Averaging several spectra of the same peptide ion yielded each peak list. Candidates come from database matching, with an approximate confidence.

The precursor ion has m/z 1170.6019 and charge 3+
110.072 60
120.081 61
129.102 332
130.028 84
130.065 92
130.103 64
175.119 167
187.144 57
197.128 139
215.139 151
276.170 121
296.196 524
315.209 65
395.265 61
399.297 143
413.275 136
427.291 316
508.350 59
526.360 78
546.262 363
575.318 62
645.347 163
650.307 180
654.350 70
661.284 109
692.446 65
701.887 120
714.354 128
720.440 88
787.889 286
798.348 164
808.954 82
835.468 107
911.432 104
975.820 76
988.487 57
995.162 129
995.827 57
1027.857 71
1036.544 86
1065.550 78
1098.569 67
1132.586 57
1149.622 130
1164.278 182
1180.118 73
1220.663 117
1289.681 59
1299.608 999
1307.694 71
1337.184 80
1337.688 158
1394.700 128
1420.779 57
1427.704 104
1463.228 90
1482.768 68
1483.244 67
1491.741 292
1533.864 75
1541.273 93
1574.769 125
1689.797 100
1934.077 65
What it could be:
* ITVLVGHDSNIASLLTALDFKPYQ[Deamidated]LHDQN[Deamidated]ER: 45%
* ITVLVGHDSNIASLLTALDFKPYQLHDQ[Deamidated]N[Deamidated]ER: 45%
These differ only in where the modification sits.
Protein: Glucose-1-phosphatase (agp, P19926)
Species: Escherichia coli
Assigned peaks (first sequence): H immonium = 110.07, F immonium = 120.08, y1 = 175.12, a2 = 187.14, b2-H2O = 197.13, b2 = 215.14, b3-H2O = 296.20, a4 = 399.30, internal TVLV = 413.28, b4 = 427.29, b5-H2O = 508.35, b5 = 526.36, b11²⁺ = 575.32, b13-H2O²⁺ = 645.35, b13²⁺ = 654.35, a7 = 692.45, b14-H2O²⁺ = 701.89, b7 = 720.44, b16-H2O²⁺ = 808.95, b8 = 835.47, b10 = 1036.54, b11 = 1149.62, b12 = 1220.66, b13-H2O = 1289.68, b13 = 1307.69, b14 = 1420.78, b15 = 1533.86

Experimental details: In terms of species, the sample is from Escherichia coli. Dissociation method: HCD.